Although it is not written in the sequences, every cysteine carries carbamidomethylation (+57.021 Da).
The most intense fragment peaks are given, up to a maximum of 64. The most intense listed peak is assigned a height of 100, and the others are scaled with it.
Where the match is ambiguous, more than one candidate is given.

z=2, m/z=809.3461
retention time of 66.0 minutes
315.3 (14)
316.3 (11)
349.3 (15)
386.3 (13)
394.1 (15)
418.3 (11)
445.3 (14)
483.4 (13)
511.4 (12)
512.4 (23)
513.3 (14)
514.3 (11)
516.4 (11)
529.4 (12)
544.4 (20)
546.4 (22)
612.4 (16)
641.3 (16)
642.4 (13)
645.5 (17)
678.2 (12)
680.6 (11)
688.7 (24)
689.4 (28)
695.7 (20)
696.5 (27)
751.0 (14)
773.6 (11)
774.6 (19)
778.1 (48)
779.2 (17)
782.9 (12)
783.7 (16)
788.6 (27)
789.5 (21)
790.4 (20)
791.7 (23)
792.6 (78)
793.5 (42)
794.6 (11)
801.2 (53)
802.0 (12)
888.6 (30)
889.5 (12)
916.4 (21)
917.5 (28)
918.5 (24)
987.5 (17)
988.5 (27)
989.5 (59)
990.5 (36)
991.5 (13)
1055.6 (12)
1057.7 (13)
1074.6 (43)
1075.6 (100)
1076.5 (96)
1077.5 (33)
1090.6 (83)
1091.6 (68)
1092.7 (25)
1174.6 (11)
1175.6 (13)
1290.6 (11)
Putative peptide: LESDVSAQM[Oxidation]EYCR[Methyl]
Posterior probability: 0.30
Not ruled out: LESDVSAQM[Oxidation]E[Methyl]YCR - 0.10
Neutral mass: 1616.678 Da
Fragment annotation (top candidate): y2 349.3; y3 512.4; y4 641.3; y5 788.6; y6 916.4; y7 987.5; y8 1074.6; b4 445.3; b5 544.4; a5 516.4

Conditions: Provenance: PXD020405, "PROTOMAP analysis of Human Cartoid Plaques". The sample was taken from Homo sapiens. Protease: trypsin. Ions fragmented via CID. MS2 resolution: low (0.5 m/z tolerance).